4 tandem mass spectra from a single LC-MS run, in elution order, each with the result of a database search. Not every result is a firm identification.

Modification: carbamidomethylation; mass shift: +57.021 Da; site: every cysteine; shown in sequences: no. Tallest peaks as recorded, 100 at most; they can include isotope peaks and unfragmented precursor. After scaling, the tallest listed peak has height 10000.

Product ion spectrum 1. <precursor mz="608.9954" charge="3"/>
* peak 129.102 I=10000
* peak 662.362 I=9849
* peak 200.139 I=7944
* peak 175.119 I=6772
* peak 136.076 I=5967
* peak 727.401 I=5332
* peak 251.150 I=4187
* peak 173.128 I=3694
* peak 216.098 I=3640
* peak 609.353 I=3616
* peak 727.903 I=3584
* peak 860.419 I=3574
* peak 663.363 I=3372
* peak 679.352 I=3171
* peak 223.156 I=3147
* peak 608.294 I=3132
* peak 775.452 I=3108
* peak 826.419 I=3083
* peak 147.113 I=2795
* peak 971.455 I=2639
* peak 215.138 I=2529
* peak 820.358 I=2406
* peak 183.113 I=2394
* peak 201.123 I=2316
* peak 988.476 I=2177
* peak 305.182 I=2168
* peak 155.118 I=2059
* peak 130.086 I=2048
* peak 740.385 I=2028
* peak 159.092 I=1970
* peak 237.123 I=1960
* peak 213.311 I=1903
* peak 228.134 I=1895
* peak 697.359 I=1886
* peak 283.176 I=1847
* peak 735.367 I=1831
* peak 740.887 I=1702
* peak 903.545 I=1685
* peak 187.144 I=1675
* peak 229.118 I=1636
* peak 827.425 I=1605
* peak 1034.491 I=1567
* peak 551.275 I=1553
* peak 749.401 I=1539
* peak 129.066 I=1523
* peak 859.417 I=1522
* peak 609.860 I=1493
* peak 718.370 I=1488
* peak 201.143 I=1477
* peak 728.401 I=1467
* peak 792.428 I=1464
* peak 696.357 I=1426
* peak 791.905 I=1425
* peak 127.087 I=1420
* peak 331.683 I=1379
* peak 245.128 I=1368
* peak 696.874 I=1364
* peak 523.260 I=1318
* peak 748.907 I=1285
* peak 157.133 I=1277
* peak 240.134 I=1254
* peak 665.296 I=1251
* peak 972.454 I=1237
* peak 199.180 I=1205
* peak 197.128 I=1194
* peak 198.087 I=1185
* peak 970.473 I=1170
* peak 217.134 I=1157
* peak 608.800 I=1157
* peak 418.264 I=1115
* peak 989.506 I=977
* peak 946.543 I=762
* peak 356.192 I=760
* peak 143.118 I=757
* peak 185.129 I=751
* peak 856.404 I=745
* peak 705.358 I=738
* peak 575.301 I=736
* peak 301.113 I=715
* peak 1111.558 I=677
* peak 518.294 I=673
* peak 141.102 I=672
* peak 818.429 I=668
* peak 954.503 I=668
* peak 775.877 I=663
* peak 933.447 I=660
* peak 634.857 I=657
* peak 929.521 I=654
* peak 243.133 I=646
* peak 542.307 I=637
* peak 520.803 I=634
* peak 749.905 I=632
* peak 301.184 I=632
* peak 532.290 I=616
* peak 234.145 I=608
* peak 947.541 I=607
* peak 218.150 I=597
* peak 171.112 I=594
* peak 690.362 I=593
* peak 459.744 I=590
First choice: AGSLGQDLHK[+43.0058]IPFKDR
Estimated confidence: toss-up
Measured neutral mass: 1823.964 Da
What each peak is:
y5+	662.362
y1+	175.119
b3+	216.098
y5+ 13C	663.363
y6+	775.452
y12-NH3++	740.385
y12-NH3++ 13C	740.887
b2+	129.066
y5++	331.683
y12++	748.907
b3-H2O+	198.087
y7+	946.543
y7-NH3+	929.521
y8++	542.307
y7+ 13C	947.541

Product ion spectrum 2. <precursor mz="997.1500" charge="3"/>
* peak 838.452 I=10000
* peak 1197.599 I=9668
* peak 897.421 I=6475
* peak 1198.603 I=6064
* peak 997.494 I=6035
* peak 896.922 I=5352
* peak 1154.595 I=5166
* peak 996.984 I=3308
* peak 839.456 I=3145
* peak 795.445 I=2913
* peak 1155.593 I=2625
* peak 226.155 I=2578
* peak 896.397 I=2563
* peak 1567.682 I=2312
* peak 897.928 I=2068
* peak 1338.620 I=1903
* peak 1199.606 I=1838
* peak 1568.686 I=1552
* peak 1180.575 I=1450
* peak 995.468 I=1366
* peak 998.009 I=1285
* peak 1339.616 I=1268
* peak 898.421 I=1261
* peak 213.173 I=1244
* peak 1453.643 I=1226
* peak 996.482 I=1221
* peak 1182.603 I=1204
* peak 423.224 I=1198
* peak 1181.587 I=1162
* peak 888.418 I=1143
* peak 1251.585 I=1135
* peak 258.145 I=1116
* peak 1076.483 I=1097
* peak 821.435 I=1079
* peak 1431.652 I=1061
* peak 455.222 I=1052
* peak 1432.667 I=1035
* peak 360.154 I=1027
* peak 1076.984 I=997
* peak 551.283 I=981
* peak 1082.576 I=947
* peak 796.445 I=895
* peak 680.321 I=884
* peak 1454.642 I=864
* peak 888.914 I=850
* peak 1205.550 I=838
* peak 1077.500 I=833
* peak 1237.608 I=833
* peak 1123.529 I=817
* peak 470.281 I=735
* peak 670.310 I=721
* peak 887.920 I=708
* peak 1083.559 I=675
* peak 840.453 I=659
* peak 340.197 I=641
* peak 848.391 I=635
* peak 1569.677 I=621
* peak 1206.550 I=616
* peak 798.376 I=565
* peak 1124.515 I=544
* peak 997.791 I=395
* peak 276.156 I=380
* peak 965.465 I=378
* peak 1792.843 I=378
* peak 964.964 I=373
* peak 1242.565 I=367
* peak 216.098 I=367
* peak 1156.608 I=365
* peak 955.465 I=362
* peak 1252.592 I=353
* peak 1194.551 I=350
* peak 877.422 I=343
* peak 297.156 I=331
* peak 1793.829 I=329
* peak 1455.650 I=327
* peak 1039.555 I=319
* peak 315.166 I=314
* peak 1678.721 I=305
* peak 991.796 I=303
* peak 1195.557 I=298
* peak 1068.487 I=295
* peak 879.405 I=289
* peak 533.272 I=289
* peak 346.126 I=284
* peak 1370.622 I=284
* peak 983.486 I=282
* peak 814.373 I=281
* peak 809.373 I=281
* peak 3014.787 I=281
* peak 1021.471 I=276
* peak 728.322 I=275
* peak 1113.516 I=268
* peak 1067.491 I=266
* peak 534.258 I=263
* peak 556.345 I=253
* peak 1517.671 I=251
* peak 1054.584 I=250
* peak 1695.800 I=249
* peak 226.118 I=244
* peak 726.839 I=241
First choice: AK[+43.0058]ARPVGDPFDPKNDSGAQVSEEQFEK
Estimated confidence: likely
Alternatives: [+43.0058]-AKARPVGDPFDPKNDSGAQVSEEQFEK (long shot)
From protein: Omega-crystallin (DPMN_143512, A0A9D4GGH5) | Protein positions: 322-348 | Measured neutral mass: 2988.428 Da
What each peak is, assuming the first:
b8+	838.452
b11+	1197.599
y16++ 13C	897.421
b11+ 13C	1198.603
y16++	896.922
b8+ 13C	839.456
int. PK	226.155
y7+	896.397
y14+	1567.682
y16++ 13C2	897.928
y12+	1338.620
b11+ 13C2	1199.606
y14+ 13C	1568.686
b11-NH3+	1180.575
y8+	995.468
y12+ 13C	1339.616
y13+	1453.643
y3+	423.224
b11-NH3+ 13C	1181.587
y16-NH3++	888.418
y11+	1251.585
y2-H2O+	258.145
y19++	1076.483
b8-NH3+	821.435
int. DPKN	455.222
int. DPF	360.154
y19++ 13C	1076.984
y4+	551.283
b10+	1082.576
y5+	680.321
y13+ 13C	1454.642
y16-NH3++ 13C	888.914
y9+	1123.529
b4+	470.281
y16-H2O++	887.920
b8+ 13C2	840.453
int. PKN	340.197
y15++	848.391
y14+ 13C2	1569.677
y2+	276.156
y16+	1792.843
int. SGA	216.098
y11+ 13C	1252.592
y10+	1194.551
b3-NH3+	297.156
y13+ 13C2	1455.650
int. QVS	315.166
y10+ 13C	1195.557
y4-H2O+	533.272
int. SEE	346.126
y6+	809.373
y19-H2O++	1067.491
y4-NH3+	534.258
a10+	1054.584
y15+	1695.800
b2-NH3+	226.118

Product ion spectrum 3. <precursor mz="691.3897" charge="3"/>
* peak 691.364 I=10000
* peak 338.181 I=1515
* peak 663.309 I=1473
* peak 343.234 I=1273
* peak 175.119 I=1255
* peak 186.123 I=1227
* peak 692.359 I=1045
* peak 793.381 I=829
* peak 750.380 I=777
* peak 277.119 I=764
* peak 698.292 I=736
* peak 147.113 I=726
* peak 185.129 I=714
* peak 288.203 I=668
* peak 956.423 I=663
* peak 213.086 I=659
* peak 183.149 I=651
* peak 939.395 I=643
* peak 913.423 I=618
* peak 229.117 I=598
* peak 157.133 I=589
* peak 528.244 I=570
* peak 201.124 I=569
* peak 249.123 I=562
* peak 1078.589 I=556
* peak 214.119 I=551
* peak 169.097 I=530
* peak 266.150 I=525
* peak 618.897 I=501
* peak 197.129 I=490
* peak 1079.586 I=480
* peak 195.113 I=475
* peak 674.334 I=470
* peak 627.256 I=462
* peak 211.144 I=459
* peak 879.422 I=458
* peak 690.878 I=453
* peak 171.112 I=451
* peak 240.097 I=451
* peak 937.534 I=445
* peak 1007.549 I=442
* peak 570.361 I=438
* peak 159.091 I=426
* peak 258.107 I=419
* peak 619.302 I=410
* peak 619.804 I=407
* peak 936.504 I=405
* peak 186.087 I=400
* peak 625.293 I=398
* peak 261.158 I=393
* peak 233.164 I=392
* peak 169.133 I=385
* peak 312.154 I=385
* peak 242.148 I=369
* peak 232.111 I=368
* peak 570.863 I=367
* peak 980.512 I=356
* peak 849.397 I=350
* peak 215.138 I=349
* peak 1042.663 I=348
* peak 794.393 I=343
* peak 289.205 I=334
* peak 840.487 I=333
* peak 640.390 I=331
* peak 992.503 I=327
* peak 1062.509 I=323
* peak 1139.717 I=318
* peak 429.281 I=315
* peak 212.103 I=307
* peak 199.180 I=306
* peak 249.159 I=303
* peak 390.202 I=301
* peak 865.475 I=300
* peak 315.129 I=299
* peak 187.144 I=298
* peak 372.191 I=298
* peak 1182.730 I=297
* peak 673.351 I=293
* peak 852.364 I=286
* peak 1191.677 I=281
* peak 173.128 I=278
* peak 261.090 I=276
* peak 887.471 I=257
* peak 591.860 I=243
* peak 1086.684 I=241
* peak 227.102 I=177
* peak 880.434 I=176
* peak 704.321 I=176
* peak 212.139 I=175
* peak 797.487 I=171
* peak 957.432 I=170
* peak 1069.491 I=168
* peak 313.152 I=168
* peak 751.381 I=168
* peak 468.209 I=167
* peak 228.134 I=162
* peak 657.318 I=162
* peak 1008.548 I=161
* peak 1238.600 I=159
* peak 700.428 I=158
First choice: NVGQEPPAPPPTFK[+43.0058]LIPVK
Estimated confidence: long shot
Measured neutral mass: 2071.147 Da
What each peak is:
y3+	343.234
a2+	186.123
b8+	793.381
y1+	147.113
b5+	528.244
b2+	214.119
b6+	625.293
y11++	640.390
b16++	865.475
y10+	1182.730
y10++	591.860

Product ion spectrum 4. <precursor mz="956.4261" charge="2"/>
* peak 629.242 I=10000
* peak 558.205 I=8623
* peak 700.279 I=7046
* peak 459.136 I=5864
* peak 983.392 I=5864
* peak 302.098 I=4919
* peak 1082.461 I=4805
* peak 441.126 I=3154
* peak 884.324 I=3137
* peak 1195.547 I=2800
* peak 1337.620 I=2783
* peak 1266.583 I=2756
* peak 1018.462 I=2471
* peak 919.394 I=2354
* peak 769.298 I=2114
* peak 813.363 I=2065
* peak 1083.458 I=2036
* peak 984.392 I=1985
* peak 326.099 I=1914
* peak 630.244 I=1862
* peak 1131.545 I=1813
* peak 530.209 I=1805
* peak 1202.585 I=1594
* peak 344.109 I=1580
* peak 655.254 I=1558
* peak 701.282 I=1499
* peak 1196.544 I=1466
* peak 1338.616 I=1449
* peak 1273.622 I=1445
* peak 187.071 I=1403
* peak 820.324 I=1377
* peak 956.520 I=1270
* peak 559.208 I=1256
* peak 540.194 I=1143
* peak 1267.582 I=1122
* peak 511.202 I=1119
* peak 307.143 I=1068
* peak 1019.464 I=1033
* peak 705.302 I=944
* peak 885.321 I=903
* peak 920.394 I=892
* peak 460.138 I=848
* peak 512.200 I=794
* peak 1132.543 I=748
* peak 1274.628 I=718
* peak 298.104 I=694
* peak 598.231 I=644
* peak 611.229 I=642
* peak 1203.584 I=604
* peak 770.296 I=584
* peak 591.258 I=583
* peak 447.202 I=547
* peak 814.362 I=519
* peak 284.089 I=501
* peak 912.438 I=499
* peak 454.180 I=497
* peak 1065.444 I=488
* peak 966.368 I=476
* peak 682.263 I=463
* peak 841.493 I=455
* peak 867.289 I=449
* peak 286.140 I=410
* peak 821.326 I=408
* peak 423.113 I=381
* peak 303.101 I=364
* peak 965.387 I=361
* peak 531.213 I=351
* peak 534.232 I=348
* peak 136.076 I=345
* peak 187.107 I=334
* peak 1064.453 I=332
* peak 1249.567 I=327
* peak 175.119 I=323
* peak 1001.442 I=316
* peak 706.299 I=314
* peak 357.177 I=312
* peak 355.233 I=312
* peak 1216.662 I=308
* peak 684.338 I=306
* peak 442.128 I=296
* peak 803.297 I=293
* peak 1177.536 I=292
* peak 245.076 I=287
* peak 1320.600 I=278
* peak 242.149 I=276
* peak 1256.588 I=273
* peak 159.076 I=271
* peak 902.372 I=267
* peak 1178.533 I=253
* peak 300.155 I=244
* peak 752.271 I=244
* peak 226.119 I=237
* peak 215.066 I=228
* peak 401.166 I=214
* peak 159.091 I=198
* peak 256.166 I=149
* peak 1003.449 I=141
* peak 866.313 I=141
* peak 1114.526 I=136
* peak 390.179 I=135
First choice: ADDGDVAALVVDNGSGM[+15.9949]CK selected as M+2
Estimated confidence: near certain
Formula: C75H124N22O32S2 | Explained intensity: 54% | From protein: Uncharacterized protein (DPMN_090898, A0A9D4L125) | Protein positions: 2-20 | Measured neutral mass: 1910.838 Da (M+2 peak) | Residues the ladder does not order: A1-D2, G4-V6, C18-K19
What each peak is:
y9+	983.392
b3+	302.098
y10+	1082.461
y8+	884.324
y11+	1195.547
y13+	1337.620
y12+	1266.583
y10-CH4SO+	1018.462
y9-CH4SO+	919.394
y7+	769.298
y10+ 13C	1083.458
y9+ 13C	984.392
y11-CH4SO+	1131.545
y12-CH4SO+	1202.585
y6+	655.254
y11+ 13C	1196.544
y13+ 13C	1338.616
y13-CH4SO+	1273.622
b2+	187.071
y8-CH4SO+	820.324
y12+ 13C	1267.582
y4+	511.202
y2+	307.143
y10-CH4SO+ 13C	1019.464
y7-CH4SO+	705.302
y8+ 13C	885.321
y9-CH4SO+ 13C	920.394
y11-CH4SO+ 13C	1132.543
y13-CH4SO+ 13C	1274.628
y5+	598.231
y12-CH4SO+ 13C	1203.584
y7+ 13C	770.296
y6-CH4SO+	591.258
y4-CH4SO+	447.202
b3-H2O+	284.089
y3+	454.180
y10-NH3+	1065.444
y9-NH3+	966.368
int. DVA	286.140
y8-CH4SO+ 13C	821.326
b3+ 13C	303.101
y9-H2O+	965.387
y5-CH4SO+	534.232
y10-H2O+	1064.453
y12-NH3+	1249.567
y7-CH4SO+ 13C	706.299
int. DVAA	357.177
int. VAAL	355.233
y11-H2O+	1177.536
y13-NH3+	1320.600
int. VAA	242.149
a2+	159.076
y11-H2O+ 13C	1178.533
y7-NH3+	752.271
int. AAL	256.166
y8-H2O+	866.313
y3-CH4SO+	390.179

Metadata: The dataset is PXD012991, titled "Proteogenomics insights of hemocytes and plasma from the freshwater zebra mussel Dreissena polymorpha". Organism of origin: Dreissena polymorpha. The digest was prepared with trypsin. The mass spectrometer used for acquisition was Q Exactive.